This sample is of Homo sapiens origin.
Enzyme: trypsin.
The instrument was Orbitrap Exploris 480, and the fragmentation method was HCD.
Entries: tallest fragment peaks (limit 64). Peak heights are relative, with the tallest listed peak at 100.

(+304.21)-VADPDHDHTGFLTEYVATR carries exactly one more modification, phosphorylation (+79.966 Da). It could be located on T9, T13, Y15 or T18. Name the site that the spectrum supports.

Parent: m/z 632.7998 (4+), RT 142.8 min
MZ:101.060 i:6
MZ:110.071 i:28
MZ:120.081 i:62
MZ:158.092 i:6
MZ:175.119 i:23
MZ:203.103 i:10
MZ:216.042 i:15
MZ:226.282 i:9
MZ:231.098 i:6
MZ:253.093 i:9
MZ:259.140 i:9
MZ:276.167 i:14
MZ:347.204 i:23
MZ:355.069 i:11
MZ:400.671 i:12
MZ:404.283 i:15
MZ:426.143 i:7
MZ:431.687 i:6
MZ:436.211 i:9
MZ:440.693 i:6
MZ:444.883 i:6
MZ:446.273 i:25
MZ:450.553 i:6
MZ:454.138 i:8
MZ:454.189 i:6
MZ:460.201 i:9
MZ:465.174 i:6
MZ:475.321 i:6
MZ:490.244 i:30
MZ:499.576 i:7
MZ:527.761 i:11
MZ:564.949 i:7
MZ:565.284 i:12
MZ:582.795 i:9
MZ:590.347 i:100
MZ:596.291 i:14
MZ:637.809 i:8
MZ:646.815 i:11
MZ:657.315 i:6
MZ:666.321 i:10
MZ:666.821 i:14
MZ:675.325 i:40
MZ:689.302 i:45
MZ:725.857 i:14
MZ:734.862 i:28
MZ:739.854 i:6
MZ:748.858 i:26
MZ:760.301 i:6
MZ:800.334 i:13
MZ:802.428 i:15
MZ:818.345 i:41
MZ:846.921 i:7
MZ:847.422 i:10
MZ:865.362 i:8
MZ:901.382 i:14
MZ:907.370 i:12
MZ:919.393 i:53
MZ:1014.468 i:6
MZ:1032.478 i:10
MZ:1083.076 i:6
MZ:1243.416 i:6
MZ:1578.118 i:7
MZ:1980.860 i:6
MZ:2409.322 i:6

The site that agrees with y5 at 689.302 and y6 at 818.345 is Y15 and not T13. y2 at 276.167, y3 at 347.204 and y4 at 446.273 can be explained by Y15 but not by T18. Checked against y5 at 689.302, y6 at 818.345 and y7 at 919.393: Y15 fits, no fit for T9. Y15 bears the modification, and the peptide is (+304.21)-VADPDHDHTGFLTEY(+79.97)VATR.

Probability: 99%
Fragment matches: 175.119: y1, 276.167: y2, 347.204: y3, 446.273: y4, 689.302: y5, 818.345: y6, 919.393: y7, 460.201: y7++, 1032.478: y8, 404.283: b1, 475.321: b2, 590.347: b3, 802.428: b5, 527.761: b7++, 596.291: b8++, 646.815: b9++, 675.325: b10++, 450.553: b10+++, 748.858: b11++, 499.576: b11+++, 158.092: y1-NH3, 259.140: y2-NH3, 800.334: y6-H2O, 400.671: y6-H2O++, 901.382: y7-H2O, 1014.468: y8-H2O, 637.809: b9-H2O++, 666.321: b10-H2O++, 739.854: b11-H2O++, 846.921: b13-H2O++, 203.103: internal TE-CO, 231.098: internal TE, 253.093: internal DH, 465.174: internal DPDH, 110.071: imm(H), 120.081: imm(F), 216.042: imm(Y(ph)), 666.821: b10-H2O++ isotope, 847.422: b13-H2O++ isotope